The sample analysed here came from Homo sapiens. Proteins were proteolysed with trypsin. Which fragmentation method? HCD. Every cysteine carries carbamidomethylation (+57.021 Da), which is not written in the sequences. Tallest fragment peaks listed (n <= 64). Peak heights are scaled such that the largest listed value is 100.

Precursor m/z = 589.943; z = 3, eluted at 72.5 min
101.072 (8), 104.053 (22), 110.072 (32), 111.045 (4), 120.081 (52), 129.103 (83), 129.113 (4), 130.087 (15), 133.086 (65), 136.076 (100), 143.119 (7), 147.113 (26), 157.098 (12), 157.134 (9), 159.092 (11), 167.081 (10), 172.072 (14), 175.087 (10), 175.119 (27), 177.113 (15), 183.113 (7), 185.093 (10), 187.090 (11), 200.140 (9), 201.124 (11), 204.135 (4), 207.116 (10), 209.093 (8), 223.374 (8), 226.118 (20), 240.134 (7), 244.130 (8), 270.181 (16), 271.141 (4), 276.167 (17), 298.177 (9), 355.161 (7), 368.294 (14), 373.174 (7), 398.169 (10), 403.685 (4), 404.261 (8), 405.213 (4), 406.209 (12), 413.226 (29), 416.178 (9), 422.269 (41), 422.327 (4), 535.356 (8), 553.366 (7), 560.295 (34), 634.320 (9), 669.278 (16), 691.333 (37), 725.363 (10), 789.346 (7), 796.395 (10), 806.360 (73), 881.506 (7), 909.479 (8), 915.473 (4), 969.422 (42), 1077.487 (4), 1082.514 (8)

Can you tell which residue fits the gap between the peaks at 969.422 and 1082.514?
The gap equals 113.092 and corresponds to leucine or isoleucine (L/I), which has a residue mass of 113.084.

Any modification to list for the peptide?
Yes. Present: carbamylation on the N-terminus.

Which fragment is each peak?
175.119 -> y1+ | 276.167 -> y2+ | 413.226 -> y3+ | 207.116 -> y3++ | 560.295 -> y4+ | 691.333 -> y5+ | 806.360 -> y6+ | 403.685 -> y6++ | 969.422 -> y7+ | 1082.514 -> y8+ | 416.178 -> b3+ | 1077.487 -> b9+ | 796.395 -> y13-H2O++ | 398.169 -> b3-H2O+ | 129.103 -> int(VG-CO) | 157.098 -> int(VG) | 172.072 -> int(GN) | 271.141 -> int(VGN) | 104.053 -> M immonium | 110.072 -> H immonium | 120.081 -> F immonium | 129.113 -> R immonium | 136.076 -> Y immonium

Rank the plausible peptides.
(carb)-DKEVGNLYDMFHTR - 99%

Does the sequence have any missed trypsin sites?
1 left uncut: after K2.

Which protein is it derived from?
Deoxynucleoside triphosphate triphosphohydrolase SAMHD1 (SAMHD1, Q9Y3Z3), residues 353 to 366.